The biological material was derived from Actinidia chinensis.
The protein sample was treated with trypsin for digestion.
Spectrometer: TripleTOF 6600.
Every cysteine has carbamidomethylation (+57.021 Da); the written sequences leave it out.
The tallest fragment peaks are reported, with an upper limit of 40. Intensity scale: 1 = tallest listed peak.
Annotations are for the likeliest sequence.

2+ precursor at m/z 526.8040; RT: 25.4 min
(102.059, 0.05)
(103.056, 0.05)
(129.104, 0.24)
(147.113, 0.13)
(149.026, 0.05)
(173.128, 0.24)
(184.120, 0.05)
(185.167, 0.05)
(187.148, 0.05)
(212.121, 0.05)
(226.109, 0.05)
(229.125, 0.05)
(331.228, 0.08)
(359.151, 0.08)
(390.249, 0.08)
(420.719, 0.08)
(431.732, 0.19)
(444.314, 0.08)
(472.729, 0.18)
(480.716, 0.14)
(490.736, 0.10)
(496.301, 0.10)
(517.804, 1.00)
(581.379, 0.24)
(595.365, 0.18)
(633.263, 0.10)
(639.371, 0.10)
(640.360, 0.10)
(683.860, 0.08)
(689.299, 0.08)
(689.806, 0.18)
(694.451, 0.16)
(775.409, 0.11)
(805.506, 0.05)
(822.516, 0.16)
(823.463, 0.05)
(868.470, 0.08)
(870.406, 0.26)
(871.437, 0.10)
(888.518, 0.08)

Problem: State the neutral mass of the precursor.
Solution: Take the m/z, subtract 1.00728, multiply what remains by 2, and you get 1051.593 Da.

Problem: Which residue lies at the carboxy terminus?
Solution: That is lysine (K).

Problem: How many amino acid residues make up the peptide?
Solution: 9 residues long.

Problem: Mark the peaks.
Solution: 147.113 (y1 +K); 331.228 (y3 +AL); 444.314 (y4 +L); 581.379 (y5 +H); 694.451 (y6 +L); 822.516 (y7 +Q); 359.151 (b3 +ETQ); 805.506 (y7-NH3); 775.409 (b7-H2O); 517.804 (prec-H2O++)

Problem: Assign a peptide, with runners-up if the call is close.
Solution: ETQLHLALK, probable

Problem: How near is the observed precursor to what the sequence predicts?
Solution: theoretical_mz=526.8086; error=-8.7 ppm.

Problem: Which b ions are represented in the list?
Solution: b3.

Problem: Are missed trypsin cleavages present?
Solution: No site was missed.